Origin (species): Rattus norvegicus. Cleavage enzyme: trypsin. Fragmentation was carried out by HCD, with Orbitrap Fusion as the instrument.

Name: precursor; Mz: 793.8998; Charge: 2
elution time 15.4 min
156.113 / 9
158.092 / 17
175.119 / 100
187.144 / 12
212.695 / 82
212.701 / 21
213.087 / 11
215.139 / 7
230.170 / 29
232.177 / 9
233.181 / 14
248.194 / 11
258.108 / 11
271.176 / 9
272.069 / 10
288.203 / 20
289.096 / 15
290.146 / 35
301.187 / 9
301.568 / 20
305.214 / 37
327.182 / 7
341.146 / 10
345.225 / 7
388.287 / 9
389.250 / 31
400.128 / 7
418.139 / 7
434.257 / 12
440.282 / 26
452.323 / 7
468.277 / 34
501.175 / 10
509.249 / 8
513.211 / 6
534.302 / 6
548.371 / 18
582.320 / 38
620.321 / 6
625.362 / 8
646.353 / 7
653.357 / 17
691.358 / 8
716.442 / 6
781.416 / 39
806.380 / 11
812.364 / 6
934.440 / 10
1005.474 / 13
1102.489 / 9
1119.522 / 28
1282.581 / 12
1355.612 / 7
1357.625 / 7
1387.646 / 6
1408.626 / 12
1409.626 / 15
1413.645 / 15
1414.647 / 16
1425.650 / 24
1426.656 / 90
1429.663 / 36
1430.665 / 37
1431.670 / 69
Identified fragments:
| m/z | ion |
|---|---|
| 175.119 | y1 +R |
| 288.203 | y2 +I |
| 389.250 | y3 +T |
| 646.353 | y5 +QE |
| 806.380 | y6 +C(+57.02) |
| 934.440 | y7 +Q |
| 1005.474 | y8 +A |
| 1119.522 | y9 +N |
| 468.277 | b1 +(+304.21)-Y |
| 582.320 | b2 +N |
| 653.357 | b3 +A |
| 781.416 | b4 +Q |
| 158.092 | y1-NH3 |
| 271.176 | y2-NH3 |
| 1102.489 | y9-NH3 |
| 440.282 | a1 |
| 625.362 | a3 |
| 400.128 | internal C(+57.02)QE-H2O |
| 418.139 | internal C(+57.02)QE |
| 305.214 | cleaved tag |
Rank 1: (+304.21)-YNAQC(+57.02)QETIR (very strong)
Mods: a TMTpro tag on the N-terminus and carbamidomethylation on C5 | Elemental formula: C60[13C]7H108N18[15N]2O22S | Mass error: +0.5 ppm | Protein's organism: Rattus norvegicus